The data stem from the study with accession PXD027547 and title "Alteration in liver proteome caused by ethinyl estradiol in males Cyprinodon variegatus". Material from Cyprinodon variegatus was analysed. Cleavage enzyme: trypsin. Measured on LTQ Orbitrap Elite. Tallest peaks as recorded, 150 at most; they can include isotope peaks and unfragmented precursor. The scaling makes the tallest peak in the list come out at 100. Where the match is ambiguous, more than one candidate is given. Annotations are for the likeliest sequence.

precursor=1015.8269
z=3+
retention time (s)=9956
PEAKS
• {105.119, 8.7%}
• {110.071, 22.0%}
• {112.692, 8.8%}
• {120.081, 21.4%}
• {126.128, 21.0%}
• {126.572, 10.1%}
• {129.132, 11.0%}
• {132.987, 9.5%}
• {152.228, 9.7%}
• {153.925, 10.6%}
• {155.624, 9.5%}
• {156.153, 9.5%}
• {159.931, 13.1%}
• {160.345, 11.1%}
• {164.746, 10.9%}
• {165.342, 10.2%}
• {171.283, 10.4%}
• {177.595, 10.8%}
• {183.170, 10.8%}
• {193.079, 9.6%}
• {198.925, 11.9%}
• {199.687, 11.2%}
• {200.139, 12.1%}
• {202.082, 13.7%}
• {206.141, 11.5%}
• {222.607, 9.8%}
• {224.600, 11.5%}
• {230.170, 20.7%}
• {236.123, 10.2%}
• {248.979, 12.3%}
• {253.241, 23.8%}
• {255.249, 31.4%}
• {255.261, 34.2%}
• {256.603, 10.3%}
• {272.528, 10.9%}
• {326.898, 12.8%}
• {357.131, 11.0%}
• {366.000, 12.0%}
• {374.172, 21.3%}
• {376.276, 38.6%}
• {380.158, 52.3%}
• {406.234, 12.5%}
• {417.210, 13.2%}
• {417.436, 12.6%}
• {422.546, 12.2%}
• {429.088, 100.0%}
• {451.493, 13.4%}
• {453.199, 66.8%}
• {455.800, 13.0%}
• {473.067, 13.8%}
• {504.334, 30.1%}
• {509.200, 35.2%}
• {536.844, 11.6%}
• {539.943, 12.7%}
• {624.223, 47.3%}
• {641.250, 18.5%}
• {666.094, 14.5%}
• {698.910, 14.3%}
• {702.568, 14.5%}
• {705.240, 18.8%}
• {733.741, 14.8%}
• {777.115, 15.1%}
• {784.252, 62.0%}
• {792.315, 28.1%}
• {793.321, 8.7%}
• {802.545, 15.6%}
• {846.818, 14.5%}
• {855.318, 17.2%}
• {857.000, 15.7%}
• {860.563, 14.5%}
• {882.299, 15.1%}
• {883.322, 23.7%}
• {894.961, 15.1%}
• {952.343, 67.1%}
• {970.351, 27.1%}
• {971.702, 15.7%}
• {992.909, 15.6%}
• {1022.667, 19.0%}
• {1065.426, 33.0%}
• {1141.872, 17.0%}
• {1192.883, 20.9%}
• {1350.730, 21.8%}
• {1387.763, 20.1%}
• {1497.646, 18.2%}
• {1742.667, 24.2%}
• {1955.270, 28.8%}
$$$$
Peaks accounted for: y1 +K[TMT6plex] = 376.28, y2 +Q = 504.33, b3 +[Acetyl]-AEH = 380.16, b4 +E = 509.20, b5 +D = 624.22, b6 +C[Carbamidomethyl] = 784.25, b7 +V = 883.32, b8 +S = 970.35, b8-H2O = 952.34, b9-H2O = 1065.43, internal PEF = 374.17, Imm-H = 110.07, Imm-F = 120.08, cleaved tag = 230.17, reporter = 126.13, reporter = 129.13
Ranking: {"[Acetyl]-AEHEDC[Carbamidomethyl]VSIPEFSNLLQTDSNLQK[TMT6plex]": "90%"}
Molecular formula: C127[13C]4H206N33[15N]O47S
Calculated monoisotopic mass: 3044.4600 Da
Precursor mass error: -0.4 ppm
Share of listed intensity explained: 32%
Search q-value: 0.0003
Protein: 1,4-alpha-glucan branching enzyme (A0A3Q2GR33)
Protein's organism: Cyprinodon variegatus
Observed mass: 3044.459 Da